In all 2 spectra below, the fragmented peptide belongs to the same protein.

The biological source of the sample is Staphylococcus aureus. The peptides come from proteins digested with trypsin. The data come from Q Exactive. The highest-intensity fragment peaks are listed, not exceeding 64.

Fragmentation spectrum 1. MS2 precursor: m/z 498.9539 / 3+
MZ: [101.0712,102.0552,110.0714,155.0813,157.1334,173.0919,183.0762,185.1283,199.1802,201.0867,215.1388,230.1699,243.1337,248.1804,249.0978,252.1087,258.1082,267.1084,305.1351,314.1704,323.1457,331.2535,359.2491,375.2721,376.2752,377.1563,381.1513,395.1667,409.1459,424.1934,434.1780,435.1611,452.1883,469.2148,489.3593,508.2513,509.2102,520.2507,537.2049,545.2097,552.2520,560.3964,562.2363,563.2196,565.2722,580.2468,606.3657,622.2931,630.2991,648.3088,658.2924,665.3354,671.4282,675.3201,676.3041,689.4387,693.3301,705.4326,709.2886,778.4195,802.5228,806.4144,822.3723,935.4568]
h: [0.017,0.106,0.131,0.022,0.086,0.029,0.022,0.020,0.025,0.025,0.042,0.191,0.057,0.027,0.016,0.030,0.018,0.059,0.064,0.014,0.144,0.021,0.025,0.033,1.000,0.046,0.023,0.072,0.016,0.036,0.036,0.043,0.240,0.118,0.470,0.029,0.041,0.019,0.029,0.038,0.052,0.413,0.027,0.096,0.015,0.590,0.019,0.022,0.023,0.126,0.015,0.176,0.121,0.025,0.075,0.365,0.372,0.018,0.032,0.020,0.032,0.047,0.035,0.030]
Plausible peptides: {"ANHEQIIEAIK(+229.16)": "99%"}
What each peak is: 376.2752 y1, 580.2468 b5, 489.3593 y2, 560.3964 y3, 693.3301 b6, 689.4387 y4, 452.1883 b4, 230.1699 whole tag, 665.3354 a6, 323.1457 b3, 110.0714 imm. H, 671.4282 y4-H2O, 102.0552 imm. E, 563.2196 b5-NH3, 157.1334 internal AI-CO, 676.3041 b6-NH3, 395.1667 internal HEQ, 305.1351 b3-H2O, 267.1084 internal HE, 243.1337 internal IE, 552.2520 a5, 806.4144 b7, 377.1563 internal HEQ-H2O, 435.1611 b4-NH3, 215.1388 internal IE-CO, 509.2102 internal NHEQ, 424.1934 a4, 434.1780 b4-H2O, 802.5228 y5, 252.1087 internal NH, 935.4568 b8, 173.0919 internal EA-CO, 508.2513 internal HEQI, 562.2363 b5-H2O, 201.0867 internal EA, 359.2491 y1-NH3, 675.3201 b6-H2O, 381.1513 internal NHE, 183.0762 internal EA-H2O, 778.4195 a7, 185.1283 internal AI, 258.1082 internal EQ, 101.0712 imm. Q, 249.0978 internal HE-H2O, 314.1704 internal IEA

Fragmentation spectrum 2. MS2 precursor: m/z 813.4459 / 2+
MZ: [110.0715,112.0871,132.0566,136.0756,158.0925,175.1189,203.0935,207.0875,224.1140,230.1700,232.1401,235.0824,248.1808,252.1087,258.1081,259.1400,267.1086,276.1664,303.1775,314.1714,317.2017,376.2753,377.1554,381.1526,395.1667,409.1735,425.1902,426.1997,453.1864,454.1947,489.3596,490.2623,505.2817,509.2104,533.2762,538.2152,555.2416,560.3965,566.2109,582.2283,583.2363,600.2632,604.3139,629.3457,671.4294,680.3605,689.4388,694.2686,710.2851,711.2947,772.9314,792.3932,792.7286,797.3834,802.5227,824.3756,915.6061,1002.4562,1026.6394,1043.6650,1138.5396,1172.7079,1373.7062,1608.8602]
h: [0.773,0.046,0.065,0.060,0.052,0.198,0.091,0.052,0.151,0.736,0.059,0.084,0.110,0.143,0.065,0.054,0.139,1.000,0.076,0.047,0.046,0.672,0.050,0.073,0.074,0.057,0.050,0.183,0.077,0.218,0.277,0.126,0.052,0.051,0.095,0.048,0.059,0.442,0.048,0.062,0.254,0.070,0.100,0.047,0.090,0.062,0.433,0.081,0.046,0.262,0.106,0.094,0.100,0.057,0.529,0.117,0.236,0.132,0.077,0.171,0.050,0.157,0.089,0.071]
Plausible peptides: {"MANHEQIIEAIK(+229.16)": "99%"}
What each peak is: 110.0715 imm. H, 230.1700 whole tag, 376.2753 y1, 802.5227 y5, 560.3965 y3, 689.4388 y4, 489.3596 y2, 915.6061 y6, 1043.6650 y7, 1172.7079 y8, 224.1140 internal NH-CO, 252.1087 internal NH, 267.1086 internal HE, 824.3756 b7, 671.4294 y4-H2O, 1026.6394 y7-NH3, 395.1667 internal HEQ, 381.1526 internal NHE, 258.1081 internal EQ, 509.2104 internal NHEQ, 377.1554 internal HEQ-H2O, 314.1714 internal IEA

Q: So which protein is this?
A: Large ribosomal subunit protein bL12 (rplL, P66061).

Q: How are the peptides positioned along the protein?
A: MANHEQIIEAIK (1-12), ANHEQIIEAIK (2-12).

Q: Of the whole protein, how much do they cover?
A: The sequence coverage is 12 of 122 residues, equal to 10%.